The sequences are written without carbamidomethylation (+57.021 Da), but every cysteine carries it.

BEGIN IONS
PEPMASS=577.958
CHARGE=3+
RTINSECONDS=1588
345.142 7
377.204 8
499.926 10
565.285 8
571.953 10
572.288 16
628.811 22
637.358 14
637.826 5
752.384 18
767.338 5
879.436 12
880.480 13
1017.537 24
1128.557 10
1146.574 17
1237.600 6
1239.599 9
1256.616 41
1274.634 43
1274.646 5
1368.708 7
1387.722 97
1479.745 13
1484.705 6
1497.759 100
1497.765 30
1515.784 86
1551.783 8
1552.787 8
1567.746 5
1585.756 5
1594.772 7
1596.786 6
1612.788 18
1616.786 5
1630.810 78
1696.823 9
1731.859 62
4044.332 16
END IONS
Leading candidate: TDQIQEHKDFLTEK
Conf.: 99%
Next best: none close
Calculated mass: 1730.8475 Da
Intensity explained: 72%
Bond coverage: 11 of 13
Measured neutral mass: 1730.852 Da
Fragment ions: 345.142 is b3, 377.204 is y3, 565.285 is y9-NH3++, 571.953 is p-H2O+++, 572.288 is p-NH3+++, 628.811 is y10-H2O++, 637.358 is y5, 637.826 is y10++, 752.384 is y6, 880.480 is y7, 1017.537 is y8, 1146.574 is y9, 1256.616 is y10-H2O, 1274.634 is y10, 1387.722 is y11, 1497.765 is y12-H2O, 1515.784 is y12, 1567.746 is b13-H2O, 1585.756 is b13, 1612.788 is y13-H2O, 1630.810 is y13, 1731.859 is p

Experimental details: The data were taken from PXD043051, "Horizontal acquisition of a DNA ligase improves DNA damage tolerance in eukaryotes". The sample originates from Adineta vaga. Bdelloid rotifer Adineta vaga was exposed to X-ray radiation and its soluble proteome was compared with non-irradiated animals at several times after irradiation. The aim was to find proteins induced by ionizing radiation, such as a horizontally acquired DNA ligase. The sample: material: whole animal soluble protein extract. The protease here was trypsin. Data were collected on timsTOF Pro.